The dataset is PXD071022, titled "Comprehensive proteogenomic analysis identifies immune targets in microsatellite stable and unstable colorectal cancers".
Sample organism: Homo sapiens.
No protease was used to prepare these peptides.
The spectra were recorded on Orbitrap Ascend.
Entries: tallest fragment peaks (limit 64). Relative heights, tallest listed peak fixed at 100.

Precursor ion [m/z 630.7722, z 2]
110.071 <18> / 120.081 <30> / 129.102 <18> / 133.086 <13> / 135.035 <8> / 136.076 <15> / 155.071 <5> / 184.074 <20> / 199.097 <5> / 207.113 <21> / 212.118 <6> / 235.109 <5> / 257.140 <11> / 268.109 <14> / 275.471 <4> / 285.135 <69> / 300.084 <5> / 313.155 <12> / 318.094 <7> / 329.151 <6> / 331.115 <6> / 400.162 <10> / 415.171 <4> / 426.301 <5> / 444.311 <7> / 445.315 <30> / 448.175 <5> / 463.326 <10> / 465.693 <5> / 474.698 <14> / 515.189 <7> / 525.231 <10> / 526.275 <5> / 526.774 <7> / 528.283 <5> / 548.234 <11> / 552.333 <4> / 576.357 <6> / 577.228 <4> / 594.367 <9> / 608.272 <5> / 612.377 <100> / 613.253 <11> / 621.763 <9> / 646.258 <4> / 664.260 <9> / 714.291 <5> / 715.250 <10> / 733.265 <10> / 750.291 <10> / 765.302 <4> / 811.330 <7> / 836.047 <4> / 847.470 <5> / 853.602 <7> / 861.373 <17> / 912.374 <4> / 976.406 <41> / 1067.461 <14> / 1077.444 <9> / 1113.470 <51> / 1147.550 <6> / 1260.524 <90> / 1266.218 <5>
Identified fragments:
b(2)+	285.14
y(9)+	1113.47
y(8)+	976.41
F immonium	120.08
H immonium	110.07
b(8)++	474.70
y(2)+	313.16
b(9)++	548.23
a(2)+	257.14
b(6)+	733.27
b(3)+	400.16
b(6)-H2O+	715.25
b(9)-H2O+	1077.44
precursor-H2O++	621.76
internal DDS	318.09
b(4)+	515.19
b(8)-H2O++	465.69
y(4)+	528.28
internal DDS-H2O	300.08
Top hit: FHDDSMKSFF (99%)
Monoisotopic mass: 1259.5281 Da; Bonds covered: 7 of 9; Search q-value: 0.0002; Source protein: Chromatin assembly factor 1 subunit B (CHAF1B, Q13112); Protein positions: 228-237; Organism: Homo sapiens